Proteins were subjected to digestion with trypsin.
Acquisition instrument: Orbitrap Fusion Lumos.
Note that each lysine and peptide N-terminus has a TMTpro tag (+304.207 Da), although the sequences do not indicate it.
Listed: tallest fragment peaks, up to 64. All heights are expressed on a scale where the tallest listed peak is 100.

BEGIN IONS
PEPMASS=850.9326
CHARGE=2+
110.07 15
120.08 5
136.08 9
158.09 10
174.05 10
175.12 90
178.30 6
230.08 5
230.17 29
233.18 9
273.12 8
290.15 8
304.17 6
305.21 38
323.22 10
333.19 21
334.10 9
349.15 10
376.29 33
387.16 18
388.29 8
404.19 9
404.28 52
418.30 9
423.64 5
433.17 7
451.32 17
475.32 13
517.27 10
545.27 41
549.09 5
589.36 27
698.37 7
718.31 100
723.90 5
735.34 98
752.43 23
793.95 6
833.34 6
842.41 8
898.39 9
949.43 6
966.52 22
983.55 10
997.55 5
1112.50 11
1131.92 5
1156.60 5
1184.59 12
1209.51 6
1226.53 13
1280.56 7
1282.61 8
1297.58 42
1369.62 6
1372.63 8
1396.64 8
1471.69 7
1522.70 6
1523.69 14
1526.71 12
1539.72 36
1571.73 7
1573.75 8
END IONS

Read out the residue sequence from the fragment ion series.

The precursor sits at m/z 850.9326 with charge 2+, so the neutral mass is 1699.851 Da.

y series, reading in from the C-terminus, initial value water plus a proton (19.018):
y1 175.12: +156.10 = R
y2 290.15: +115.03 = D
y3 404.19: +114.04 = N
y4 517.27: +113.08 = L/I
y? 735.34: +218.07 = a gap consistent with A + M(+15.99), or M + S
y? 949.43: +214.09 = a gap consistent with D + V
y? 1112.50: +163.07 = Y
y? 1226.53: +114.03 = N
y? 1297.58: +71.05 = A
Step from the final y ion to the whole peptide (MH+): 403.28 = V with the terminal +304.21

Series: b; read from: N-terminus; start: a proton (1.007):
b1 404.28: +403.27 = V with the terminal +304.21
b2 475.32: +71.04 = A
b3 589.36: +114.04 = N
b4 752.43: +163.07 = Y
b6 966.52: +214.09 = a gap consistent with D + V
b? 1184.59: +218.07 = a gap consistent with A + M(+15.99), or M + S

Partial sequence: VANY<214.09><218.07>LNDR. L = Leu or Ile.

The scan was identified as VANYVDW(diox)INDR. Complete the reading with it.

The gap of 214.09 is VD, calculated 214.095.
The gap of 218.07 is W(diox), calculated 218.069.
Whole peptide: calculated 1699.849 Da, measured 1699.851.

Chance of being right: 0.90
Identified fragments:
718.31 y5-NH3
735.34 y5
175.12 y1
404.28 b1
1297.58 y10
305.21 cleaved tag
376.29 a1
589.36 b3
752.43 b4
966.52 b6
387.16 y3-NH3
475.32 b2
1226.53 y9
1184.59 b7
1112.50 y8
517.27 y4
158.09 y1-NH3
349.15 internal-ANY
136.08 immonium Y
334.10 internal-DW(diox)
404.19 y3
273.12 y2-NH3
842.41 precursor-NH3²⁺
290.15 y2
433.17 internal-VDW(diox)
1280.56 y10-NH3
1209.51 y9-NH3
949.43 y7
833.34 y6-NH3
1156.60 a7
230.08 internal-ND